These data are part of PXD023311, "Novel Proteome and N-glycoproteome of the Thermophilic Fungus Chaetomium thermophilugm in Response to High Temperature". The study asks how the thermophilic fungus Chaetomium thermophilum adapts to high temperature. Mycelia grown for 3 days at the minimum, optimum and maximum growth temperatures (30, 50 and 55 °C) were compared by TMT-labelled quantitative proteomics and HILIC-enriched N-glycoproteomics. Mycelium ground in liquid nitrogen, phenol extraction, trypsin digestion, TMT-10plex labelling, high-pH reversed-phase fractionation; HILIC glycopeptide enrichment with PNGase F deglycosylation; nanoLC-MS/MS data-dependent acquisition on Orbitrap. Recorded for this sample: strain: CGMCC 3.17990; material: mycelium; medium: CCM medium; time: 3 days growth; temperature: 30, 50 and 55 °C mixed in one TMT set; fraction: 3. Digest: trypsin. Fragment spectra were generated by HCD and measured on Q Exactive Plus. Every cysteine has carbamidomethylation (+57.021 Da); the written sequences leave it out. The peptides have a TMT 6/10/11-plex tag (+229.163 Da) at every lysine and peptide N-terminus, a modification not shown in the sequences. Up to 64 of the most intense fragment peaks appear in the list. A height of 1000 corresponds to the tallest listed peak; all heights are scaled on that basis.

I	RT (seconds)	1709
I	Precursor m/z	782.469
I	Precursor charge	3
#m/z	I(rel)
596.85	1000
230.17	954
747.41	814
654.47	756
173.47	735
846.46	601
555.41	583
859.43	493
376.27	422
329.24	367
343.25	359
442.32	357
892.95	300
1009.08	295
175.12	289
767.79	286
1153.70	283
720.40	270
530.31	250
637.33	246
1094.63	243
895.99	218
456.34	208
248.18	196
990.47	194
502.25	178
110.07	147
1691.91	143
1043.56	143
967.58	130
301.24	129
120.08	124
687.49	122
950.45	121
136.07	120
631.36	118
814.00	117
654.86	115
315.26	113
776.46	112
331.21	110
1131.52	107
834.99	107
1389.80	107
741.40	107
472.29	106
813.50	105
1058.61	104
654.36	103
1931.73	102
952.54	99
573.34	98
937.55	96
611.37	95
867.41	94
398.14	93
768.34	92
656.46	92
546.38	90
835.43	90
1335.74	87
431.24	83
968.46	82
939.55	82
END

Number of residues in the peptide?
Residue count: 17.

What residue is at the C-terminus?
Residue: arginine (R).

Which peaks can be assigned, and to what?
175.12: y_1, 472.29: y_4, 573.34: y_5, 720.40: y_6, 835.43: y_7, 596.85: y_8^2, 654.36: y_9^2, 741.40: y_11^2, 1691.91: y_13, 846.46: y_13^2, 895.99: y_14^2, 952.54: y_15^2, 1009.08: y_16^2, 329.24: b_1, 442.32: b_2, 555.41: b_3, 654.47: b_4, 1153.70: b_9, 813.50: b_11^2, 937.55: b_13^2, 301.24: a_1, 776.46: prec-H2O^3, 120.08: F immonium, 230.17: intact tag, 654.86: y_9^2+i, 814.00: b_11^2+i

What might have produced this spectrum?
VLIVPLSSN[+0.9840]KDFTPTVR (fairly confident)

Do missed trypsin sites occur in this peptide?
1, namely after K10.

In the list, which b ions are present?
b1, b2, b3, b4, b9, b11 and b13.

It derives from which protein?
glycine--tRNA ligase (CTHT_0023340, G0S4S3, Chaetomium thermophilum), residues 546 to 562.

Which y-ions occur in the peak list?
y1, y4, y5, y6, y7, y8, y9, y11, y13, y14, y15 and y16.